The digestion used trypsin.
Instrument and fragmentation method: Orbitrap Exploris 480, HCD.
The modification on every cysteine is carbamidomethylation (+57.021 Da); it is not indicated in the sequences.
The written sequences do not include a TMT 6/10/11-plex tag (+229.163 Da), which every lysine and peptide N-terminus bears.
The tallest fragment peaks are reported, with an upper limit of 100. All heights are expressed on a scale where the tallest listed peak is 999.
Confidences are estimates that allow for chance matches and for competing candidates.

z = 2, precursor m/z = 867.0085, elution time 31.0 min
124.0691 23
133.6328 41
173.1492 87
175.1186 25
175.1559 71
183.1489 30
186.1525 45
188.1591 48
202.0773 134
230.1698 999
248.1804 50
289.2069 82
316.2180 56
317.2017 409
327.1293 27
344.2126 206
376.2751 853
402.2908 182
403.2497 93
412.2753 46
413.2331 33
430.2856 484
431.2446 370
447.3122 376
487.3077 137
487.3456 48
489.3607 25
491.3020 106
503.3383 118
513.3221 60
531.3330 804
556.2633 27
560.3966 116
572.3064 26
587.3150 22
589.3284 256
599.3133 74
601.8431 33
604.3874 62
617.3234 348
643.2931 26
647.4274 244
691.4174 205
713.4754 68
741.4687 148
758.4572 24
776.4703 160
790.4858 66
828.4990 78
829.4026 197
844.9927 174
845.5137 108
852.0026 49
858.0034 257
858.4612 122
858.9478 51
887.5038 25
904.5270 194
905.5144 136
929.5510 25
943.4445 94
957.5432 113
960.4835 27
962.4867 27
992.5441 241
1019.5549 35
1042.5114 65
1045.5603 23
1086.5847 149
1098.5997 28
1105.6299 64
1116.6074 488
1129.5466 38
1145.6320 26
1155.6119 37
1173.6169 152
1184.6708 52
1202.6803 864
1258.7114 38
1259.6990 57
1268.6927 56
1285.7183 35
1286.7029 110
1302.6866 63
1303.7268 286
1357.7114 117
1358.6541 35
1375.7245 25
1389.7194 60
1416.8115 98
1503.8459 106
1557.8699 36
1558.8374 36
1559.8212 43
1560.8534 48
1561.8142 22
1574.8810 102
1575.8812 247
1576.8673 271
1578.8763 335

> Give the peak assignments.
cleaved tag 230.1698, a1 289.2069, b1 317.2017, y1 376.2751, a2 402.2908, b2-H2O 412.2753, b2 430.2856, y2 447.3122, a3 503.3383, b3-H2O 513.3221, b3 531.3330, int. PLSEE 556.2633, y3 560.3966, y9++ 601.8431, int. PLSEES 643.2931, y4 647.4274, a5 713.4754, b5 741.4687, y5-H2O 758.4572, y5 776.4703, b6 828.4990, parent-H2O++ 858.0034, y6-H2O 887.5038, y6 905.5144, a7 929.5510, b7 957.5432, y7 992.5441, b8 1086.5847, y8 1105.6299, b9-H2O 1155.6119, b9 1173.6169, y9-H2O 1184.6708, y9 1202.6803, a10 1258.7114, b10-H2O 1268.6927, y10-H2O 1285.7183, b10 1286.7029, y10 1303.7268, y11 1416.8115

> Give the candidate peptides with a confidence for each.
SITPLSEESIAK (firm)

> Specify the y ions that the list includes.
y1, y2, y3, y4, y5, y6, y7, y8, y9, y10 and y11.

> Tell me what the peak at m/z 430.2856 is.
The ion b2 accounts for m/z 430.2856: the first 2 residues (SI), charge 1+.